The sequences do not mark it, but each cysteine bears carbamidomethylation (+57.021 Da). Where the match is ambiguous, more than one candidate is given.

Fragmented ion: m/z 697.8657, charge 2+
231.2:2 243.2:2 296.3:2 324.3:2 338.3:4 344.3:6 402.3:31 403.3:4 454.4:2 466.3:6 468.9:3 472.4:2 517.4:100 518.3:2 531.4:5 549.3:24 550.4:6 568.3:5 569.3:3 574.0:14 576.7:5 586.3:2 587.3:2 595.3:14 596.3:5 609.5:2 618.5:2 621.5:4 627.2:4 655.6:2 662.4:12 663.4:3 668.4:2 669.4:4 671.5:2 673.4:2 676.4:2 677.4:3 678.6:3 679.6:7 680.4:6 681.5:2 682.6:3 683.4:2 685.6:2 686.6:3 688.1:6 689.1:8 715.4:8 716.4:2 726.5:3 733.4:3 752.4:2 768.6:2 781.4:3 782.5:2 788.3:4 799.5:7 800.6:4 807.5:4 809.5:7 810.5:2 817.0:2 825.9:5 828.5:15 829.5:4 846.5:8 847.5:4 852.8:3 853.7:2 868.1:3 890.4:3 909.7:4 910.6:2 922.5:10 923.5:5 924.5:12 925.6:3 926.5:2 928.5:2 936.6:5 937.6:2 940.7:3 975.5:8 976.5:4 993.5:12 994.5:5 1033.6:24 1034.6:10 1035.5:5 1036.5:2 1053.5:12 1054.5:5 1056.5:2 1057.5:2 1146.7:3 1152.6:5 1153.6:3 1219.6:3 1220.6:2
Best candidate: ELVEDFLFPASK
Confidence: 0.99
Formula: C66H99N13O20
Calculated monoisotopic mass: 1393.7129 Da
Mass error: +2.8 ppm
Explained intensity: 38%
Bonds covered: 7 of 11
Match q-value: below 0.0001
Precursor neutral mass: 1393.717 Da
Fragment annotation:
b2	243.2
b3-H2O	324.3
y4	402.3
y4+i	403.3
y5-H2O	531.4
y5	549.3
y5+i	550.4
b5-H2O	568.3
b5-H2O+i	569.3
b5	586.3
y6	662.4
y6+i	663.4
p-H2O^2	689.1
b6-H2O	715.4
b6	733.4
y7	809.5
y7+i	810.5
b7-H2O	828.5
b7-H2O+i	829.5
b7	846.5
b7+i	847.5
y8	924.5
y8+i	925.6
b8-H2O	975.5
b8-H2O+i	976.5
b8	993.5
b8+i	994.5
y9	1053.5
y9+i	1054.5
y10	1152.6
y10+i	1153.6

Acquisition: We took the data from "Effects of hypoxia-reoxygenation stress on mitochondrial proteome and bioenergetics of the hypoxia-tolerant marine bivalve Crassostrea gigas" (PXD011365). In terms of species, the sample is from Magallana gigas. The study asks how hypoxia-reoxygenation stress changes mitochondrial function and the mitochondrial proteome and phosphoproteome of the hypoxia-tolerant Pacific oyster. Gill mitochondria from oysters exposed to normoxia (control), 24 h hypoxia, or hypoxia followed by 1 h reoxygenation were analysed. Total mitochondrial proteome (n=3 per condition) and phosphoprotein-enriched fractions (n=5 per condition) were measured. Sample details: material: gill mitochondria; extract: phosphoprotein-enriched mitochondrial proteins. The peptides result from digestion with trypsin. Fragment m/z values are accurate only to about 0.5.